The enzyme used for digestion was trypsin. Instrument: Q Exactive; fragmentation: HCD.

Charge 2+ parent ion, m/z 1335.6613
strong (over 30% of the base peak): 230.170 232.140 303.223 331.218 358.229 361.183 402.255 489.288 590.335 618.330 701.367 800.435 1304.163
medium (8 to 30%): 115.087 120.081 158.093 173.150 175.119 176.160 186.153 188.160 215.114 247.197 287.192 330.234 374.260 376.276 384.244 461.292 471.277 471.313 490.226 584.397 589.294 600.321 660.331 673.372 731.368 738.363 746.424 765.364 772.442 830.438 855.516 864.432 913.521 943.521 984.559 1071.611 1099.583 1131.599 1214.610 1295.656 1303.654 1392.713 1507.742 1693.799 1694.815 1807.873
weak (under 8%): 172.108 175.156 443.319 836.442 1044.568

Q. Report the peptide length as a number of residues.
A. Residue count: 23.

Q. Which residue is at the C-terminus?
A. Arginine, symbol R.

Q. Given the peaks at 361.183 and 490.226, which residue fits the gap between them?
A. Gap 129.043: glutamate (E), residue mass 129.043.

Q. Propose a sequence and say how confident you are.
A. (tmt)-TASEM(ox)VLADDNFSTIVAAVEEGR
How sure: confident
Also possible: none in contention

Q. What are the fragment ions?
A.
175.12,y1
232.14,y2
361.18,y3
490.23,y4
589.29,y5
660.33,y6
731.37,y7
830.44,y8
943.52,y9
1044.57,y10
1131.60,y11
1392.71,y13
1507.74,y14
1693.80,y16
331.22,b1
402.26,b2
489.29,b3
618.33,b4
765.36,b5
864.43,b6
158.09,y1-NH3
215.11,y2-NH3
384.24,b2-H2O
471.28,b3-H2O
600.32,b4-H2O
701.37,b5-CH4SO
800.44,b6-CH4SO
913.52,b7-CH4SO
984.56,b8-CH4SO
1099.58,b9-CH4SO
1214.61,b10-CH4SO
303.22,a1
374.26,a2
461.29,a3
590.34,a4
836.44,a6
1303.65,p-CH4SO 2+
120.08,immonium F
230.17,intact tag
1304.16,p-CH4SO 2+ M+1
1694.82,y16 M+1

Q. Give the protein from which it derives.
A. Sarcoplasmic/endoplasmic reticulum calcium ATPase 1 (Atp2a1, Q8R429), residues 729 to 751 (not unique: other genes encoding it, 1).

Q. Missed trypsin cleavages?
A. Count: 0.

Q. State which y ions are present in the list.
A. y1, y2, y3, y4, y5, y6, y7, y8, y9, y10, y11, y13, y14 and y16.